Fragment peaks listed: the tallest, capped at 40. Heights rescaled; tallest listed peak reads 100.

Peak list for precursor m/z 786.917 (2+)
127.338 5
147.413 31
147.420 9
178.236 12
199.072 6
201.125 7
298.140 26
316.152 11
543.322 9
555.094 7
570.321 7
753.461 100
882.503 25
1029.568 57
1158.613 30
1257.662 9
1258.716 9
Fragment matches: 543.322 is y5, 753.461 is y7, 882.503 is y8, 1029.568 is y9, 1158.613 is y10, 1257.662 is y11, 316.152 is b3, 199.072 is b2-H2O, 298.140 is b3-H2O
Candidate peptides:
1) ESVVEFEPLPTGIR (90%)
Chemical formula: C71H113N17O23; Intensity explained: 76%; Bonds covered: 6 of 13; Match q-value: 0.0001; Precursor neutral mass: 1571.819 Da; Residues whose order the peaks leave open: E1-V3, P8-L9, P10-R14

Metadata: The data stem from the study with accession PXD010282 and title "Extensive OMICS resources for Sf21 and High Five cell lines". Species in the dataset: Spodoptera frugiperda and Trichoplusia ni. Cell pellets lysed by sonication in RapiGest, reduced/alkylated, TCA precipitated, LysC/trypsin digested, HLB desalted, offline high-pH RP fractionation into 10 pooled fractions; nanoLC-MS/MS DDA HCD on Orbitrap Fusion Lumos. Sample conditions: strain: High Five; material: cells; extract: tryptic peptides, high pH reversed-phase prefractionated; method: MaxQuant Andromeda peak list, HCD FTMS. Protein cleavage by trypsin. The software merged each recognised isotope cluster into one peak at charge 1.